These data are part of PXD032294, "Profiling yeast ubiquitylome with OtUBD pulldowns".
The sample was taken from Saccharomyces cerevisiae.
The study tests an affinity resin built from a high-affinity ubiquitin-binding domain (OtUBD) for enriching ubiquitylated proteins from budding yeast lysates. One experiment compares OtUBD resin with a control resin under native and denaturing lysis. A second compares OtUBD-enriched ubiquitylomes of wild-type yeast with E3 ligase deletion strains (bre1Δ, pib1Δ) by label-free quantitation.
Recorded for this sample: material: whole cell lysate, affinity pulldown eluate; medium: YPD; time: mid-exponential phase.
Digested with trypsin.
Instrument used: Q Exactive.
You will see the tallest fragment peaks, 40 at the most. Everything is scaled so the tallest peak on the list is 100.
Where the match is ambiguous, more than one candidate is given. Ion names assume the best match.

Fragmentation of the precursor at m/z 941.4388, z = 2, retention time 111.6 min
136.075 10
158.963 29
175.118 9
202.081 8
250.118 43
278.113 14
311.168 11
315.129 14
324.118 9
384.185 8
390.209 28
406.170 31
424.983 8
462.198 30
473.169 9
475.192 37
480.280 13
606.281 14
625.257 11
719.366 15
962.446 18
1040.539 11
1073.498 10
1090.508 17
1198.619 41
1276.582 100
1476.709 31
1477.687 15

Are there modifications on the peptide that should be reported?
Negative.

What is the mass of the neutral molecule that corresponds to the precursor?
Neutral mass: 1880.863 Da; formula: (m/z − 1.00728) × 2.

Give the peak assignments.
- b10, 1276.582
- a2, 250.118
- b4-18, 475.192
- b3, 406.170
- y12, 1476.709
- y3, 390.209
- y8, 962.446
- y9, 1090.508
- y6, 719.366
- b5, 606.281
- b2, 278.113
- Y immonium, 136.075
- y9-17, 1073.498
- y1, 175.118

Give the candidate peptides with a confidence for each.
NYQSIWQNEITDSQR (very high)

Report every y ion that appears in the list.
y1, y3, y6, y8, y9 and y12.

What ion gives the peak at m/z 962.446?
The peak at m/z 962.446 comes from y8, that is, the last 8 residues (NEITDSQR), charge 1+.

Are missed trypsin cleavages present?
No missed cleavages.